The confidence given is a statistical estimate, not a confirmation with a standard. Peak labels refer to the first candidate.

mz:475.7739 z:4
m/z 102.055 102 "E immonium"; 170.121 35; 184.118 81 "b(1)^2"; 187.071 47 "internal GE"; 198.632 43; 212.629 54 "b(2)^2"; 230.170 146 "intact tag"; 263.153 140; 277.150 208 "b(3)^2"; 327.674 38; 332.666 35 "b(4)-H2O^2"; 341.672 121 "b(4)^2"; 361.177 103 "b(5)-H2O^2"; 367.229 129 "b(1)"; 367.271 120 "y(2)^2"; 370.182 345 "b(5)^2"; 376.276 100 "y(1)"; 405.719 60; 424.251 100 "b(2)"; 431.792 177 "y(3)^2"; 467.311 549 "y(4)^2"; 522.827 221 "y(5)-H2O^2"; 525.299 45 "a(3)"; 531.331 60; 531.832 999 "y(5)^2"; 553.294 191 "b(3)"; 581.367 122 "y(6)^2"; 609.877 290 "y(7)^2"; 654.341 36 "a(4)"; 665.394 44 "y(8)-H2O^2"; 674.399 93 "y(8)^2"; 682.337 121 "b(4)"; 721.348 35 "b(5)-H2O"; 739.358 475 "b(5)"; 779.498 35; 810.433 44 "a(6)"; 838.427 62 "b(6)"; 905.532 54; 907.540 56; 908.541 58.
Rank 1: [+229.1629]-HGEEGVEAEK[+229.1629]K[+229.1629] 0.99
Mods: a TMT 6/10/11-plex tag on the N-terminus, a TMT 6/10/11-plex tag on K10 and a TMT 6/10/11-plex tag on K11
Elemental formula: C74[13C]12H141N18[15N]3O26
Explained intensity: 90%
Backbone bonds with an ion: 10 of 10
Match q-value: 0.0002
Organism: Homo sapiens
Observed mass: 1899.066 Da

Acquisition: The analysed material came from Homo sapiens. The study asks why semen from a short ejaculatory abstinence gives better sperm quality and IVF outcomes. Normal men gave a semen sample after 3–7 days of abstinence and a second one after 1–3 hours, and sperm proteomes and protein lysine modifications were compared between the two abstinence periods. Sample conditions: material: sperm from semen; clinical group: normal. Protein cleavage by trypsin. Spectra were recorded on Orbitrap Fusion using HCD fragmentation.